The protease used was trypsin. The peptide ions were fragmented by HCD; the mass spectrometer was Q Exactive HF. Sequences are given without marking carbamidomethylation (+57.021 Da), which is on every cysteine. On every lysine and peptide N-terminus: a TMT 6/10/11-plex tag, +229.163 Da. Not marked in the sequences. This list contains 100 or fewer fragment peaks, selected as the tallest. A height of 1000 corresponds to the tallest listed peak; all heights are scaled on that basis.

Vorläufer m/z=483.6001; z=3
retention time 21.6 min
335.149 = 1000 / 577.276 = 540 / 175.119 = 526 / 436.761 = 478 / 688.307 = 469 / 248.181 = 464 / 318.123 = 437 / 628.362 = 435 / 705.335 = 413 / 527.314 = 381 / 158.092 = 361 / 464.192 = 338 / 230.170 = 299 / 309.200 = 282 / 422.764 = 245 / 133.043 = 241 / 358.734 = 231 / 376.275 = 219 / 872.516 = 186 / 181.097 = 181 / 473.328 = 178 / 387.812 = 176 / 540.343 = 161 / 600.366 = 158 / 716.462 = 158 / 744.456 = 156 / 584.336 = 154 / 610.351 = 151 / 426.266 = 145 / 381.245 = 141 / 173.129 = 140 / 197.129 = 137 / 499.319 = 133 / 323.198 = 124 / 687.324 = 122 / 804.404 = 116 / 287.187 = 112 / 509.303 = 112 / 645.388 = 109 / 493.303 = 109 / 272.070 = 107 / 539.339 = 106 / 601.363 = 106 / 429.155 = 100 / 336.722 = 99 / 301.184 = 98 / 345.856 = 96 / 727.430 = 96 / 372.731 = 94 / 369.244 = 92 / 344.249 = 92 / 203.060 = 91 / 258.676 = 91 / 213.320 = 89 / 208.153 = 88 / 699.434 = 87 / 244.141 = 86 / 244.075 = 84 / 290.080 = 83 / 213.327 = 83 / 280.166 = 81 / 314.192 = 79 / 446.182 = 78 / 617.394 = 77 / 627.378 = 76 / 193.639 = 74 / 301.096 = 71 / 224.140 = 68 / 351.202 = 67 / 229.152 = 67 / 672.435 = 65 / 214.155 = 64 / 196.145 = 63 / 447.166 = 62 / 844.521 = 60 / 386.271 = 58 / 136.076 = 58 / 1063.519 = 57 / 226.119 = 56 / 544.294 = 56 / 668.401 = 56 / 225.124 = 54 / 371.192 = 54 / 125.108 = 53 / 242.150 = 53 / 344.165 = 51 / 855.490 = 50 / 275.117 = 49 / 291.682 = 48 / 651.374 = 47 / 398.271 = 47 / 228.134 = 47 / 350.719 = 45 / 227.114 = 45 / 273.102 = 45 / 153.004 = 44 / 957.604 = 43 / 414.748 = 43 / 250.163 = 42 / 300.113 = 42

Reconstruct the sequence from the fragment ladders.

Precursor (3+) at m/z 483.6001: neutral mass 1447.778 Da.

Stepping through the y ions from the C-terminus, beginning from water plus a proton (19.018):
y1 175.119: +156.101 = R
y2 335.149: +160.030 = C(+57.02)
y3 464.192: +129.043 = E
y4 577.276: +113.084 = L/I
y5 705.335: +128.059 = Q
y6 804.404: +99.069 = V
y(n) 1063.519: +259.115 = maybe C(+57.02) + V, or M + Q; order not shown
How far from the last y ion to MH+? 385.27 = R with the terminal +229.16

Reading from the N-terminal end, the b series starts at a proton (1.007):
b1 386.271: +385.264 = R with the terminal +229.16
b(n) 645.388: +259.117 = maybe C(+57.02) + V, or M + Q; order not shown
b(n) 744.456: +99.068 = V
b(n) 872.516: +128.060 = Q

Putting the steps together: R[259.117 Da]VQLECR. This is not a full sequence. Leu and Ile weigh the same, so both are written L.

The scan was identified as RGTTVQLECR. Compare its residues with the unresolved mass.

Gap 259.117 -> GTT (259.117)
The peptide's calculated mass is 1447.777 Da.

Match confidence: firm
Peak labels:
| m/z | ion |
|---|---|
| 175.119 | y1 |
| 335.149 | y2 |
| 464.192 | y3 |
| 577.276 | y4 |
| 705.335 | y5 |
| 804.404 | y6 |
| 1063.519 | y9 |
| 386.271 | b1 |
| 193.639 | b1^2+ |
| 645.388 | b4 |
| 323.198 | b4^2+ |
| 744.456 | b5 |
| 372.731 | b5^2+ |
| 872.516 | b6 |
| 436.761 | b6^2+ |
| 493.303 | b7^2+ |
| 158.092 | y1-17 |
| 318.123 | y2-17 |
| 446.182 | y3-18 |
| 447.166 | y3-17 |
| 687.324 | y5-18 |
| 688.307 | y5-17 |
| 344.165 | y5-18^2+ |
| 426.266 | b2-17 |
| 527.314 | b3-17 |
| 627.378 | b4-18 |
| 628.362 | b4-17 |
| 314.192 | b4-18^2+ |
| 727.430 | b5-17 |
| 855.490 | b6-17 |
| 617.394 | a4 |
| 716.462 | a5 |
| 844.521 | a6 |
| 214.155 | internal QL-28 |
| 228.134 | internal VQ |
| 242.150 | internal QL |
| 272.070 | internal EC-18 |
| 290.080 | internal EC |
| 371.192 | internal QLE |
| 133.043 | imm(C(cam)) |
| 230.170 | intact tag |